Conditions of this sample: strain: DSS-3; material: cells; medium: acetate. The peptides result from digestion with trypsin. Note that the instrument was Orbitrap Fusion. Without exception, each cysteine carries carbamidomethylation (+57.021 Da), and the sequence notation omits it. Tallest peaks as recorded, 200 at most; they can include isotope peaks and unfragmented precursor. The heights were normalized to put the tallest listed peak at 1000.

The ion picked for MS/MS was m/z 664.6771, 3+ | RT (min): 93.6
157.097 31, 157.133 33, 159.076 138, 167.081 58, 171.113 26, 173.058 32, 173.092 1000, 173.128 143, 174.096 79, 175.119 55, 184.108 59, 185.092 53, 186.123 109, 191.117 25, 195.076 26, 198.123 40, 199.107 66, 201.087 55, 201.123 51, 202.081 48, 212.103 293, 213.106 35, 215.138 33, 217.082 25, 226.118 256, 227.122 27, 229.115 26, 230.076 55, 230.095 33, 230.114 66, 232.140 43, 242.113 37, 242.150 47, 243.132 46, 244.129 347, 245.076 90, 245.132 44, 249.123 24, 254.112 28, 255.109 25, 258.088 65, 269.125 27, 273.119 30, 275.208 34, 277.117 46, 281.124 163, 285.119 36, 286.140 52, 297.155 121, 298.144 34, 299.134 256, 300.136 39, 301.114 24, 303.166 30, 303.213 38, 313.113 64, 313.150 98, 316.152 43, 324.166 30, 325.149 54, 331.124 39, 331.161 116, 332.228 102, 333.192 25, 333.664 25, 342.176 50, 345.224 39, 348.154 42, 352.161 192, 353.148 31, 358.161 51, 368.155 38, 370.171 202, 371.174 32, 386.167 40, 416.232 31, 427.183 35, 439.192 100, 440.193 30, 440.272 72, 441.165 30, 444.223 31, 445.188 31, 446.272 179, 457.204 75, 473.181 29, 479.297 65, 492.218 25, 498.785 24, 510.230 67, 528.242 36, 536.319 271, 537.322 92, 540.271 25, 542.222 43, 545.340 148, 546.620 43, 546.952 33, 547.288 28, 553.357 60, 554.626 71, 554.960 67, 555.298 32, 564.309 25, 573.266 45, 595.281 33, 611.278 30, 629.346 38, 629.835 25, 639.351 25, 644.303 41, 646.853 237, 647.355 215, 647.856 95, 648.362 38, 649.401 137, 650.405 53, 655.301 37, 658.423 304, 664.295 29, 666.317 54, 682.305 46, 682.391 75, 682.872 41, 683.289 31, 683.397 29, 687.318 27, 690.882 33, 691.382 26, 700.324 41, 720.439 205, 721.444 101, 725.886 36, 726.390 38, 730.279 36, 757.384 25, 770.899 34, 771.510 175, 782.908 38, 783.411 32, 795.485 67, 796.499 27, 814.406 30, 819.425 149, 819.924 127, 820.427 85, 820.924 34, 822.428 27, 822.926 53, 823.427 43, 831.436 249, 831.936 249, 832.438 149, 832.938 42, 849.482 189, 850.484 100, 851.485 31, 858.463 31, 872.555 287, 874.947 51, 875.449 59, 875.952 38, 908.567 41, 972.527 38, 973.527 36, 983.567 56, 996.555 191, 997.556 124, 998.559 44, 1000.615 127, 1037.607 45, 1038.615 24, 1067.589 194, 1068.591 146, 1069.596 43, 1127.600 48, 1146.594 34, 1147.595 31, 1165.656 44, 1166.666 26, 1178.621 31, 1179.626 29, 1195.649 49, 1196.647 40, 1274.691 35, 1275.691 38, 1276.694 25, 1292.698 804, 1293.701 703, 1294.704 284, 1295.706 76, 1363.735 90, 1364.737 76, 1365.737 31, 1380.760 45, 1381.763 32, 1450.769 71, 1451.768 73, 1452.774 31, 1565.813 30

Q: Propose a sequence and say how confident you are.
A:
* TAASPNSAPQAFEALGFGKK: almost certain, 99%

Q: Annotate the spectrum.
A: 157.097: internal SP-28, 159.076: internal AS, 167.081: internal SP-18, 171.113: internal LG, 173.092: b2, 174.096: b2 M+1, 184.108: internal PN-28, 185.092: internal SP, 186.123: internal GK, 201.087: internal EA, 202.081: internal NS, 212.103: internal PN, 213.106: internal PN M+1, 226.118: b3-18, 227.122: b3-18 M+1, 230.114: internal AAS, 242.150: internal ALG, 244.129: b3, 245.132: b3 M+1, 249.123: internal FE-28, 255.109: internal NSA-18, 273.119: internal NSA, 275.208: y2, 277.117: internal FE, 281.124: internal SPN-18, 297.155: internal APQ, 299.134: internal SPN, 300.136: internal SPN M+1, 303.166: a4, 313.150: b4-18, 331.161: b4, 332.228: y3, 333.192: internal FGK, 348.154: internal AFE, 370.171: internal ASPN, 371.174: internal ASPN M+1, 386.167: internal SPNS, 444.223: internal PQAF, 479.297: y4, 536.319: y5, 537.322: y5 M+1, 573.266: internal PQAFE, 595.281: internal PNSAPQ, 611.278: b7-18, 644.303: internal PQAFEA, 646.853: y12^2+, 647.355: y12^2+ M+1, 647.856: y12^2+ M+2, 648.362: y12^2+ M+3, 649.401: y6, 650.405: y6 M+1, 700.324: b8, 720.439: y7, 721.444: y7 M+1, 725.886: y14^2+, 726.390: y14^2+ M+1, 782.908: y15^2+, 783.411: y15^2+ M+1, 822.428: y16-18^2+, 822.926: y16-17^2+, 823.427: y16-17^2+ M+1, 831.436: y16^2+, 831.936: y16^2+ M+1, 832.438: y16^2+ M+2, 832.938: y16^2+ M+3, 849.482: y8, 850.484: y8 M+1, 851.485: y8 M+2, 874.947: y17^2+, 875.449: y17^2+ M+1, 875.952: y17^2+ M+2, 996.555: y9, 997.556: y9 M+1, 998.559: y9 M+2, 1067.589: y10, 1068.591: y10 M+1, 1069.596: y10 M+2, 1178.621: y11-17, 1179.626: y11-17 M+1, 1195.649: y11, 1196.647: y11 M+1, 1274.691: y12-18, 1275.691: y12-18 M+1, 1276.694: y12-18 M+2, 1292.698: y12, 1293.701: y12 M+1, 1294.704: y12 M+2, 1295.706: y12 M+3, 1363.735: y13, 1364.737: y13 M+1, 1365.737: y13 M+2, 1450.769: y14, 1451.768: y14 M+1, 1452.774: y14 M+2
Likely co-fragmented peptide: SLDELEMAEPCSQQELLEIHRK [z=4] - 201.123: b2, 303.213: y2, 316.152: b3, 440.272: y3, 553.357: y4, 687.318: b6, 795.485: y6, 908.567: y7, 1037.607: y8, 1380.760: y11